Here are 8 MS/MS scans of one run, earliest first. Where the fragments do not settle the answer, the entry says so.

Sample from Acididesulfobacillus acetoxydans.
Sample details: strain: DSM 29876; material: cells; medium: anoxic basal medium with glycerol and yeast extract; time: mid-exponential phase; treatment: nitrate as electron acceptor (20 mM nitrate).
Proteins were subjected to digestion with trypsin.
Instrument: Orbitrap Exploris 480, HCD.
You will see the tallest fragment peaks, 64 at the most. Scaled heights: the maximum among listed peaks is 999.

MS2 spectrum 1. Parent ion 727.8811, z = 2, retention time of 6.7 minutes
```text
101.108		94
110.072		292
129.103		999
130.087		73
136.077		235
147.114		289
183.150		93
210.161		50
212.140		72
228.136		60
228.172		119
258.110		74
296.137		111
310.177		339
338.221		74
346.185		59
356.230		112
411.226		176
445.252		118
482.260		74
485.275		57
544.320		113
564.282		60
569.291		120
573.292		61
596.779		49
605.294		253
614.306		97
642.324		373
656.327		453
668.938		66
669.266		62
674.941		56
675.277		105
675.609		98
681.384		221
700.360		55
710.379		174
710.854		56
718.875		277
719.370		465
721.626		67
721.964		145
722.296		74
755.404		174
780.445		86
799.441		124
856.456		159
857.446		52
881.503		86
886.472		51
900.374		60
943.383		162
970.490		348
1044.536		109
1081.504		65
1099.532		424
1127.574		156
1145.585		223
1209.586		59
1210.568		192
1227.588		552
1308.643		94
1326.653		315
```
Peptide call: KVQENTVSSATYK - 99%
Theoretical neutral mass: 1453.7413 Da
Precursor error: +4.4 ppm
Protein's organism: Acididesulfobacillus acetoxydans
Interpreted peaks:
| m/z | ion |
|---|---|
| 101.108 | a1 |
| 129.103 | y1-H2O |
| 130.087 | y1-NH3 |
| 136.077 | imm Y |
| 147.114 | y1 |
| 210.161 | b2-H2O |
| 228.136 | internal-VQ |
| 228.172 | b2 |
| 258.110 | internal-QE |
| 310.177 | y2 |
| 338.221 | b3-H2O |
| 356.230 | b3 |
| 411.226 | y3 |
| 482.260 | y4 |
| 485.275 | b4 |
| 564.282 | b11-H2O++ |
| 569.291 | y5 |
| 573.292 | b11++ |
| 605.294 | y11-H2O++ |
| 614.306 | y11++ |
| 656.327 | y6 |
| 700.360 | b6 |
| 718.875 | precursor-H2O++ |
| 719.370 | precursor-NH3++ |
| 755.404 | y7 |
| 799.441 | b7 |
| 856.456 | y8 |
| 886.472 | b8 |
| 970.490 | y9 |
| 1044.536 | b10 |
| 1099.532 | y10 |
| 1127.574 | b11-H2O |
| 1145.585 | b11 |
| 1209.586 | y11-H2O |
| 1210.568 | y11-NH3 |
| 1227.588 | y11 |
| 1308.643 | b12 |
| 1326.653 | y12 |

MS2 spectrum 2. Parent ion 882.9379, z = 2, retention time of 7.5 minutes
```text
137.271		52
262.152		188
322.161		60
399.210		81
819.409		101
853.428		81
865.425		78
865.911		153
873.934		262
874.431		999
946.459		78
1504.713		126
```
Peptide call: QNRYKEAQGGIEESR - 60%
Interpreted peaks:
| m/z | ion |
|---|---|
| 262.152 | y2 |
| 399.210 | b3 |
| 819.409 | b6 |
| 873.934 | precursor-H2O++ |
| 874.431 | precursor-NH3++ |
| 946.459 | y9 |

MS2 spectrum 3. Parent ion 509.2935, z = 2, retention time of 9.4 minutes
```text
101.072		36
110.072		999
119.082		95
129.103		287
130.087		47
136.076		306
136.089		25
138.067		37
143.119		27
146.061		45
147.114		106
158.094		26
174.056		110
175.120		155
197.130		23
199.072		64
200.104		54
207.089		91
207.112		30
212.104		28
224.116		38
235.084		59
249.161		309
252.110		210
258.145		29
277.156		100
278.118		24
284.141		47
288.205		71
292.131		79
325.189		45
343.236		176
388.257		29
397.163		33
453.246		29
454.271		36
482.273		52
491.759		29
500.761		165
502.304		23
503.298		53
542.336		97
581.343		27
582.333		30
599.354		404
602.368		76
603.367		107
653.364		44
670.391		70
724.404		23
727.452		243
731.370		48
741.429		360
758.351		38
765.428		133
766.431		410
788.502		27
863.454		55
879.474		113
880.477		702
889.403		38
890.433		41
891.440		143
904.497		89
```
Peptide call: LYAQAQPVK - 99%
Theoretical neutral mass: 1016.5655 Da
Precursor error: +6.8 ppm
Protein's organism: Acididesulfobacillus acetoxydans
Interpreted peaks:
| m/z | ion |
|---|---|
| 101.072 | imm Q |
| 129.103 | y1-H2O |
| 130.087 | y1-NH3 |
| 136.076 | imm Y |
| 147.114 | y1 |
| 249.161 | a2 |
| 277.156 | b2 |
| 325.189 | internal-QPV |
| 343.236 | y3 |
| 454.271 | y4-NH3 |
| 542.336 | y5 |
| 653.364 | y6-NH3 |
| 670.391 | y6 |
| 724.404 | y7-NH3 |
| 741.429 | y7 |
| 904.497 | y8 |
Another precursor seems to contribute: HNYVQSIR (2+), giving y1 175.120, b2 252.110, y2 288.205, y4 503.298, y5 602.368, y6 765.428, y7 879.474

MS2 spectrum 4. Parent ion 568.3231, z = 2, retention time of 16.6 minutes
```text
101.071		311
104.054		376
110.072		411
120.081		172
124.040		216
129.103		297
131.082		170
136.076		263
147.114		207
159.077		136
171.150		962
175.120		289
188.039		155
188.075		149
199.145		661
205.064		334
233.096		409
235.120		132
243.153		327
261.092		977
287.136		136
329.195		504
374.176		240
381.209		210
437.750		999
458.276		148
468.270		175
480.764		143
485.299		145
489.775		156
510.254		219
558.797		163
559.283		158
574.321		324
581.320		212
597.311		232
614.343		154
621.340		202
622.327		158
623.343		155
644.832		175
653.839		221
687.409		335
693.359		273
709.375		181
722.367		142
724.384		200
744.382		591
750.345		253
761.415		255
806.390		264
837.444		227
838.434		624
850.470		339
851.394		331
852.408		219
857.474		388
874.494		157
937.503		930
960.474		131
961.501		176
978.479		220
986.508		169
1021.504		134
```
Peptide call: VVVNTIEYAK - 99%
Theoretical neutral mass: 1134.6285 Da
Precursor error: +2.8 ppm
Protein's organism: Acididesulfobacillus acetoxydans
Interpreted peaks:
| m/z | ion |
|---|---|
| 129.103 | y1-H2O |
| 136.076 | imm Y |
| 147.114 | y1 |
| 171.150 | a2 |
| 199.145 | b2 |
| 381.209 | y3 |
| 510.254 | y4 |
| 623.343 | y5 |
| 724.384 | y6 |
| 838.434 | y7 |
| 937.503 | y8 |
Another precursor seems to contribute: SAQYLGEQLK (2+), giving b2 159.077, b3 287.136, y5 574.321, y6 687.409, y7 850.470

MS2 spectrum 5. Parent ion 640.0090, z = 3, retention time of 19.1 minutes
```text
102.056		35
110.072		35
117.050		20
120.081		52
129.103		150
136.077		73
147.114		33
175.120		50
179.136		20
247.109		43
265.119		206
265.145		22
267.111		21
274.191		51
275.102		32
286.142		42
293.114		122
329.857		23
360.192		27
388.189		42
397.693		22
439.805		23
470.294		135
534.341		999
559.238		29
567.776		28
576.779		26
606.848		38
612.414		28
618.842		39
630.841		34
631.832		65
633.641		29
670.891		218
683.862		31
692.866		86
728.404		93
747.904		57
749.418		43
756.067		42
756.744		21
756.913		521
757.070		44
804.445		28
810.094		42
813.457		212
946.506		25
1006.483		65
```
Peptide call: EYLGDGTDPRVAEVIRK - 90%
Theoretical neutral mass: 1916.9956 Da
Precursor error: +5.0 ppm
Protein's organism: Acididesulfobacillus acetoxydans
Interpreted peaks:
| m/z | ion |
|---|---|
| 102.056 | a1 |
| 129.103 | y1-H2O |
| 136.077 | imm Y |
| 147.114 | y1 |
| 265.119 | a2 |
| 275.102 | b2-H2O |
| 286.142 | internal-LGD |
| 293.114 | b2 |
| 388.189 | b3-H2O |
| 534.341 | y9++ |
| 670.891 | y12++ |
| 728.404 | y13++ |
| 747.904 | y14-H2O++ |
| 756.913 | y14++ |
| 804.445 | y15-H2O++ |
| 813.457 | y15++ |

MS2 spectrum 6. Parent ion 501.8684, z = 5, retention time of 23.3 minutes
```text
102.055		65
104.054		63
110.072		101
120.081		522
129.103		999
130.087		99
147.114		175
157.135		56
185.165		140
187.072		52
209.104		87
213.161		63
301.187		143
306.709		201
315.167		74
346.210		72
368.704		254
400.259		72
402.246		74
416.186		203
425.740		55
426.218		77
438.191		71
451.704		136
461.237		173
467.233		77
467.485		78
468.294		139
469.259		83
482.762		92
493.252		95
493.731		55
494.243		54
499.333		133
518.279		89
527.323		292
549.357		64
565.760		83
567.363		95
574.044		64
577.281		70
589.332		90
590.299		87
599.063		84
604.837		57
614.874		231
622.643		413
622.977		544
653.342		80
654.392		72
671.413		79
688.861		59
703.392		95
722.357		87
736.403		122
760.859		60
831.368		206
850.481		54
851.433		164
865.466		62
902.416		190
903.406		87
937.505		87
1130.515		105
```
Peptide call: IVKGEIPAREDFDALDFKDAQK - 99%
Theoretical neutral mass: 2504.2911 Da
Precursor error: +5.8 ppm
Protein's organism: Acididesulfobacillus acetoxydans
Interpreted peaks:
| m/z | ion |
|---|---|
| 102.055 | imm E |
| 120.081 | imm F |
| 129.103 | y1-H2O |
| 130.087 | y1-NH3 |
| 147.114 | y1 |
| 185.165 | a2 |
| 213.161 | b2 |
| 315.167 | internal-KGE |
| 346.210 | y3 |
| 368.704 | y6++ |
| 426.218 | y7++ |
| 461.237 | y4 |
| 482.762 | y8++ |
| 518.279 | y9++ |
| 527.323 | b5 |
| 589.332 | y5 |
| 590.299 | y15+++ |
| 604.837 | b11++ |
| 622.643 | y16+++ |
| 622.977 | y16+++ iso1 |
| 722.357 | y19+++ |
| 736.403 | y6 |
| 851.433 | y7 |

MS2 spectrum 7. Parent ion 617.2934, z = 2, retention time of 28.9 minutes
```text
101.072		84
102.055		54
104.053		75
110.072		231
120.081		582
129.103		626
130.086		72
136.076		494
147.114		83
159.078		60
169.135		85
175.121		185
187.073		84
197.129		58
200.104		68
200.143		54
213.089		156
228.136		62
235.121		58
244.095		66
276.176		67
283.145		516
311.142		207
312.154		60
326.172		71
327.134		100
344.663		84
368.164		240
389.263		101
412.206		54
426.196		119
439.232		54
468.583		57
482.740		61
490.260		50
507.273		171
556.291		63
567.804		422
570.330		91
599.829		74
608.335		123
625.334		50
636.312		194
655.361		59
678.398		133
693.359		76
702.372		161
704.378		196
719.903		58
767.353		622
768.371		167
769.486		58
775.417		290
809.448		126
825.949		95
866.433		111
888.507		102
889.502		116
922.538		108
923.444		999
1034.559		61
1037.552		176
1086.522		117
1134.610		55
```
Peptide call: FYGVMEGQFR - 99%
Theoretical neutral mass: 1232.5648 Da
Precursor error: +6.0 ppm
Protein's organism: Acididesulfobacillus acetoxydans
Interpreted peaks:
| m/z | ion |
|---|---|
| 101.072 | imm Q |
| 102.055 | imm E |
| 104.053 | imm M |
| 120.081 | imm F |
| 136.076 | imm Y |
| 159.078 | internal-EG-CO |
| 175.121 | y1 |
| 187.073 | internal-EG |
| 283.145 | a2 |
| 311.142 | b2 |
| 368.164 | b3 |
| 507.273 | y4 |
| 636.312 | y5 |
| 767.353 | y6 |
| 866.433 | y7 |
| 923.444 | y8 |
| 1086.522 | y9 |

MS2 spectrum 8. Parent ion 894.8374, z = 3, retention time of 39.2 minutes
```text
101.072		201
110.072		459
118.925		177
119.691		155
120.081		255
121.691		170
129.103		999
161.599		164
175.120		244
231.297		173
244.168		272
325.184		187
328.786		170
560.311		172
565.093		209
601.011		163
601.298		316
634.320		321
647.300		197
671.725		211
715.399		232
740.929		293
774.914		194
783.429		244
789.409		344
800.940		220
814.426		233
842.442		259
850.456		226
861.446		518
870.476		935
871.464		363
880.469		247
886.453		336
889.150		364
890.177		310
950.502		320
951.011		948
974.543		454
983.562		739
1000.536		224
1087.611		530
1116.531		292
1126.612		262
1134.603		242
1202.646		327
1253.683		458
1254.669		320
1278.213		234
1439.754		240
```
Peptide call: KLNYDQVIIDKVGNVIGVIGNGPEK - 90%
Theoretical neutral mass: 2681.4752 Da
Precursor error: +5.6 ppm
Protein's organism: Acididesulfobacillus acetoxydans
Interpreted peaks:
| m/z | ion |
|---|---|
| 101.072 | imm Q |
| 129.103 | y1-H2O |
| 601.298 | y6 |
| 634.320 | b5 |
| 715.399 | b12++ |
| 740.929 | y15++ |
| 800.940 | b14++ |
| 850.456 | b15++ |
| 861.446 | b7 |
| 870.476 | y9 |
| 889.150 | precursor-NH3+++ |
| 974.543 | b8 |
| 983.562 | y10 |
| 1087.611 | b9 |
| 1202.646 | b10 |
| 1253.683 | y13 |